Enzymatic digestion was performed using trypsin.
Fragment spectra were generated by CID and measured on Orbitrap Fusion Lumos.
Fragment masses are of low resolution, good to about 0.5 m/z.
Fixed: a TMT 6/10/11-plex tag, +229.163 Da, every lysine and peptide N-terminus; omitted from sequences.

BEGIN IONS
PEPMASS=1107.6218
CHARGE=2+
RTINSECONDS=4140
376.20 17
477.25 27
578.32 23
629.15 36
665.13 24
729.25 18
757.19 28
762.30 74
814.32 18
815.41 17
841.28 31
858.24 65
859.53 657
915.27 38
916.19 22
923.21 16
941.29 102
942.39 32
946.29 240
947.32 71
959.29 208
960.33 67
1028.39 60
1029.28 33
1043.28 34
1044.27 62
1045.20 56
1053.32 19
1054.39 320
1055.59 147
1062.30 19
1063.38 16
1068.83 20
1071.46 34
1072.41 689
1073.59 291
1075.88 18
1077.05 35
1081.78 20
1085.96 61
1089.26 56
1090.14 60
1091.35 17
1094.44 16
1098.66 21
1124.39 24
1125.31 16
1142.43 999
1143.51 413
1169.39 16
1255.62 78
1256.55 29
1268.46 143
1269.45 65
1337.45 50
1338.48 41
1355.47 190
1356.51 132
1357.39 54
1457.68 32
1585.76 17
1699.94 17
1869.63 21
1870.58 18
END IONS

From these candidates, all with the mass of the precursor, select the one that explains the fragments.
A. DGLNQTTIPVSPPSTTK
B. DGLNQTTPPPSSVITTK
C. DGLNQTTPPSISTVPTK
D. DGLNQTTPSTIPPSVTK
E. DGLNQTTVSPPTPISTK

Chosen: A (DGLNQTTIPVSPPSTTK). b and y ions with a match: 23 for A, 15 for B, 13 for C, 16 for D and 13 for E.

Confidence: almost certain, 99%
Peaks accounted for: y9 = 1142.43, b8 = 1072.41, y6 = 859.53, y9 13C = 1143.51, b8-H2O = 1054.39, b8 13C = 1073.59, y7 = 946.29, b7 = 959.29, b11 = 1355.47, b10 = 1268.46, b7-H2O = 941.29, y10 = 1255.62, y5 = 762.30, y7 13C = 947.32, b7 13C = 960.33, b10 13C = 1269.45, b6 = 858.24, y8-NH3 = 1028.39, b11-H2O = 1337.45, b4 = 629.15, y8-NH3 13C = 1029.28, y12 = 1457.68, y10 13C = 1256.55, b5 = 757.19, y2 = 477.25, y4 = 665.13, y9-H2O = 1124.39, y3 = 578.32, parent-H2O(2+) = 1098.66, y9-H2O 13C = 1125.31, b9 = 1169.39